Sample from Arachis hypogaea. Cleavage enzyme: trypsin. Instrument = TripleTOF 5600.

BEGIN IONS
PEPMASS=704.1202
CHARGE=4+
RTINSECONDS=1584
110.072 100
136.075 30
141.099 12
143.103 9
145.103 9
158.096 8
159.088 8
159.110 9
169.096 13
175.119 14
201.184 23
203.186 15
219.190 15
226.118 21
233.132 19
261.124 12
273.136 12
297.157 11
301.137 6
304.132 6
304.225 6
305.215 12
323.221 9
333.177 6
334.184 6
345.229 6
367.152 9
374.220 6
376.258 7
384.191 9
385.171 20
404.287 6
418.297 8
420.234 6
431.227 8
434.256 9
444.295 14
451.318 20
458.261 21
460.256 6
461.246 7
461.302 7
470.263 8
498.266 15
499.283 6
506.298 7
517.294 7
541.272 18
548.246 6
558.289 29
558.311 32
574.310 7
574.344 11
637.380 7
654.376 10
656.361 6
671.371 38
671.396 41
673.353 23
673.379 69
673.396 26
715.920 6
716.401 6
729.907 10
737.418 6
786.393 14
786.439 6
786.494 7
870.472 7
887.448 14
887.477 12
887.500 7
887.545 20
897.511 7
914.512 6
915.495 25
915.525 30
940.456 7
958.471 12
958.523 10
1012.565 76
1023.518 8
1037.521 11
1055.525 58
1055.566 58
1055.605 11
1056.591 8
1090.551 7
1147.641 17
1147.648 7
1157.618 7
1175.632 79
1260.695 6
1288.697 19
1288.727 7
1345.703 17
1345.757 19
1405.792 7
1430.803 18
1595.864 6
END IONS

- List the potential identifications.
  {"(itraq8)-RPDLEPYIGLHYPATDIPQASR": 0.99}

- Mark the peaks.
  110.07 -> immonium H; 136.08 -> immonium Y; 169.10 -> internal-PA; 175.12 -> y1; 226.12 -> internal-PQ; 261.12 -> internal-PY; 297.16 -> internal-PQA; 305.22 -> cleaved tag; 385.17 -> internal-PATD; 431.23 -> internal-PYIG; 458.26 -> b5 2+; 461.25 -> y4; 541.27 -> y5-NH3; 558.29 -> y5; 656.36 -> b3-NH3; 671.40 -> y6; 673.38 -> b9 2+; 673.40 -> b3; 729.91 -> b10 2+; 887.45 -> y8; 897.51 -> b5-H2O; 915.53 -> b5; 1012.57 -> b6; 1037.52 -> y10-H2O; 1055.57 -> y10; 1147.64 -> a7; 1157.62 -> b7-H2O; 1175.63 -> b7; 1288.73 -> b8; 1345.76 -> b9; 1595.86 -> b11

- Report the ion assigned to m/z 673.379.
  The peak at m/z 673.379 comes from b9 2+, that is, the first 9 residues (RPDLEPYIG), charge 2+.

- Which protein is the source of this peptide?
  Phytochrome (phyB, A0A109NWZ2), residues 288 to 309.

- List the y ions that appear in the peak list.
  y1, y4, y5, y6, y8 and y10.